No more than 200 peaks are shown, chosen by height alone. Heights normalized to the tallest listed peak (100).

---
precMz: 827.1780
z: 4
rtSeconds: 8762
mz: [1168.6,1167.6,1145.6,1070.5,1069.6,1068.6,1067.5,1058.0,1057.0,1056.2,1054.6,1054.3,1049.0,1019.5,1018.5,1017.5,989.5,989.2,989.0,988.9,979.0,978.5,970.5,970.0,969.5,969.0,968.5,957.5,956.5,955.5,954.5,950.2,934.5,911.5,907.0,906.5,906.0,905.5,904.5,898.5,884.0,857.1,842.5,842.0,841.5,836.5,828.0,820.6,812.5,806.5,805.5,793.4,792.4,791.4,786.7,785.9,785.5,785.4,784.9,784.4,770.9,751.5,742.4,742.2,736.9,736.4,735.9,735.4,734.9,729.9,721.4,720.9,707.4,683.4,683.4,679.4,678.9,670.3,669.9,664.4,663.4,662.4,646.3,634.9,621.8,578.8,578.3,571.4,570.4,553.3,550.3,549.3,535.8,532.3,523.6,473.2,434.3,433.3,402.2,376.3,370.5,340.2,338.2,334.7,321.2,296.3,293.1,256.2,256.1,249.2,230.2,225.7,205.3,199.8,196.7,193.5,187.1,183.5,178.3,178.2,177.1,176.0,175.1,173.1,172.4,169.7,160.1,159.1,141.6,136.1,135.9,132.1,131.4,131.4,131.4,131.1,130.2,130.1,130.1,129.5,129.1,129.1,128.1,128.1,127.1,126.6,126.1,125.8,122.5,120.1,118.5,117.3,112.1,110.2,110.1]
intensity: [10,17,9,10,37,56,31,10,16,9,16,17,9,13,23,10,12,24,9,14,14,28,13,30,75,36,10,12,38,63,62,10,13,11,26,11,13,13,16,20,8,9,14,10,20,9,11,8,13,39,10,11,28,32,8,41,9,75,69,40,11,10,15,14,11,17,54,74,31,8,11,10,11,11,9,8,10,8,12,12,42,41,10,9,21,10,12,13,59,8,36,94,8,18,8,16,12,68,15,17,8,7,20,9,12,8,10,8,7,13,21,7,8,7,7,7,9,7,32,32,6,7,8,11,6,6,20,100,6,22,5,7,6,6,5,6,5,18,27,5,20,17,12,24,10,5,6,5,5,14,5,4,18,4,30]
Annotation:
ion	m/z
imm H	110.1
imm F	120.1
imm Y	136.1
imm W	159.1
y2²⁺	169.7
y1	175.1
y2-NH3	321.2
y2	338.2
y4-NH3	532.3
y4	549.3
y4 13C	550.3
y5	662.4
b10²⁺	734.9
b11²⁺	784.4
y6	791.4
b5	904.5
y7	954.5
b6	1017.5
y8	1067.5
Assignment: (tmt)-FHFNEIHSLNVLEGSWVLYELPNYR
Certainty: 90%
PTMs: a TMT 6/10/11-plex tag on the N-terminus | Calculated monoisotopic mass: 3304.6872 Da | Precursor mass error: -1.3 ppm | Observed mass: 3304.683 Da | Order not fixed by the main ion series: F1-E5, H7-N10, L12-V17, P22-N23

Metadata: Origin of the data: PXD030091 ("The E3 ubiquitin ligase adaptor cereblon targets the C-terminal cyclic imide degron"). Species in the dataset: Homo sapiens and Bos taurus. Sample details: material: eye lens; extract: tryptic peptides, high-pH reversed-phase fraction; fraction: 4. Digested with trypsin. Fragmentation: HCD; instrument: Orbitrap Fusion Lumos. Low-resolution MS/MS; allow 0.5 m/z on fragment masses.